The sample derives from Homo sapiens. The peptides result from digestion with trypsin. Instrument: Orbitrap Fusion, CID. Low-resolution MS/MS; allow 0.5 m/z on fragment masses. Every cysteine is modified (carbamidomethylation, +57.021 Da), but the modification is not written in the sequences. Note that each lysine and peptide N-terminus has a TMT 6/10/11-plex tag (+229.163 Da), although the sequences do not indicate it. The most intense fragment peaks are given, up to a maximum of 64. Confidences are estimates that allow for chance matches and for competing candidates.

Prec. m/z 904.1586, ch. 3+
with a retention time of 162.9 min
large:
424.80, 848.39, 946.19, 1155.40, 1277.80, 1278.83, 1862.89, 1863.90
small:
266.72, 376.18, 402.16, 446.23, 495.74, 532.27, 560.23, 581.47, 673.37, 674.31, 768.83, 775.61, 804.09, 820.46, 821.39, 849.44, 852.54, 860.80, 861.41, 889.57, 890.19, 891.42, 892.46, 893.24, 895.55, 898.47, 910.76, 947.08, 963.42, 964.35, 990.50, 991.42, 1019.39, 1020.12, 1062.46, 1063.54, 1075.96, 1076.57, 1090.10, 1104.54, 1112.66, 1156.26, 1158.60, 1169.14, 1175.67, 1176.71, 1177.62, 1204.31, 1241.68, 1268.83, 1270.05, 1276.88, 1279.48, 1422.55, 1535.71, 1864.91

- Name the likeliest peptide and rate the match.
  GDSALFAVNGFNILVDGGSDRK (near certain)

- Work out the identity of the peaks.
  266.72 [y2++], 376.18 [y1+], 402.16 [b2+], 424.80 [y6++], 446.23 [b7++], 495.74 [b8++], 532.27 [y2+ or a4+], 560.23 [b4+], 581.47 [b10++], 673.37 [b5+], 674.31 [b5+ iso1], 768.83 [b13++], 775.61 [y12++], 804.09 [y13++], 820.46 [b6+], 821.39 [b6+ iso1], 848.39 [y6+], 849.44 [y6+ iso1], 861.41 [y14++], 891.42 [b7+], 892.46 [b7+ iso1], 898.47 [parent-H2O+++], 910.76 [y15++], 946.19 [y16++], 963.42 [y7+], 964.35 [y7+ iso1], 990.50 [b8+], 991.42 [b8+ iso1], 1019.39 [y17++], 1062.46 [y8+], 1063.54 [y8+ iso1], 1075.96 [y18++], 1090.10 [b20++], 1104.54 [b9+], 1155.40 [y20++], 1158.60 [y9-NH3+], 1175.67 [y9+], 1176.71 [y9+ iso1], 1422.55 [b12+], 1535.71 [b13+], 1862.89 [b16+]